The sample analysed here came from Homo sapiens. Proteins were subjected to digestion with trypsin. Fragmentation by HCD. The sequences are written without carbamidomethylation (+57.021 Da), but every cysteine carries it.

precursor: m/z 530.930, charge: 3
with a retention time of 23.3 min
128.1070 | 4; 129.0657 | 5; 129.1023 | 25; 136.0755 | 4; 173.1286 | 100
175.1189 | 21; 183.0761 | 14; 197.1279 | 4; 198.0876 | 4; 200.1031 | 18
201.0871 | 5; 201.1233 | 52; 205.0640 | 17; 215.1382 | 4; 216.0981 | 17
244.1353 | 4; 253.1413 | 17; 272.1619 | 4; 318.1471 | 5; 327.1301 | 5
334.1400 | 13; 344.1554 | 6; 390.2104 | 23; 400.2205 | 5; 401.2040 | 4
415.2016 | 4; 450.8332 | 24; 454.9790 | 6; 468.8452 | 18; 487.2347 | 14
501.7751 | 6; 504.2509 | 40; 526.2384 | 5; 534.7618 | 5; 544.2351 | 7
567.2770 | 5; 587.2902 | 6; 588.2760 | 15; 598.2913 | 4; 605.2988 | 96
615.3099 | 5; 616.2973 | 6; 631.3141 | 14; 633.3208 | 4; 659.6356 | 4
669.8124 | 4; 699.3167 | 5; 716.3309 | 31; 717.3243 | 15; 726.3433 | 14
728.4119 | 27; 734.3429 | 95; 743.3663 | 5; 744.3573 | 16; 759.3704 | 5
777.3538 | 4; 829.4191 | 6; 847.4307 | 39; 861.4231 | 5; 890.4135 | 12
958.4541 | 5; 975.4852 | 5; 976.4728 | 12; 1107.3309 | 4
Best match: TVAQ(deam)SQQLETNSQR (weak) or TVAQSQ(deam)QLETNSQR (very weak) or TVAQSQQ(deam)LETNSQR (very weak)
Taxon: Homo sapiens; Measured neutral mass: 1589.768 Da
Ions assigned (best match): 173.1286 is a2, 605.2988 is y5, 734.3429 is y6, 201.1233 is b2, 504.2509 is y4, 847.4307 is y7, 716.3309 is y6-H2O, 390.2104 is y3, 175.1189 is y1, 216.0981 is int. SQ, 744.3573 is b7, 717.3243 is y6-NH3, 588.2760 is y5-NH3, 726.3433 is b7-H2O, 487.2347 is y4-NH3, 829.4191 is y7-H2O, 616.2973 is b6, 344.1554 is int. SQQ, 587.2902 is y5-H2O, 958.4541 is y8-NH3, 201.0871 is int. AQ(deam), 975.4852 is y8, 598.2913 is b6-H2O, 272.1619 is b3, 198.0876 is int. SQ-H2O, 401.2040 is b4